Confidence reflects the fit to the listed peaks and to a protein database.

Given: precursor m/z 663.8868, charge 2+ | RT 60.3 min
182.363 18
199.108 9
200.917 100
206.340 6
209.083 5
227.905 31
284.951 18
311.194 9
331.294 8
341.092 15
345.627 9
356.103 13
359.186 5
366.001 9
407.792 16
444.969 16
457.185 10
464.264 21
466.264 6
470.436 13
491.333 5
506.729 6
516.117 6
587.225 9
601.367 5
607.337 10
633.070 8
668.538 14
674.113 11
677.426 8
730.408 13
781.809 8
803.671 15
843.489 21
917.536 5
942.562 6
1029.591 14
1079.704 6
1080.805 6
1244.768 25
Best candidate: TPVSVLQ(deam)ELLAR
P(correct): 0.90
PTMs: deamidation on Q7; Theoretical neutral mass: 1325.7555 Da; Precursor mass error: +2.7 ppm; Cleavages seen: 6 of 11
Peak annotations: {"199.108": "b2", "466.264": "b5-H2O", "601.367": "y5", "730.408": "y6", "843.489": "y7", "942.562": "y8", "1029.591": "y9"}

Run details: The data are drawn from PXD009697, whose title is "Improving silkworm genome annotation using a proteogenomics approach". Source species: Bombyx mori. Proteogenomic reannotation of the silkworm genome using about 9.8 million mass spectra pooled from earlier proteomics analyses of many silkworm tissues (silk glands, gonads, head, brain, endocrine glands, hemolymph, fat body, embryo) of domestic silkworm and posterior silk gland of wild silkworm. Spectra were searched to find new genes, splice variants and corrected gene models. The peptides come from proteins digested with trypsin. Measured on LTQ Orbitrap.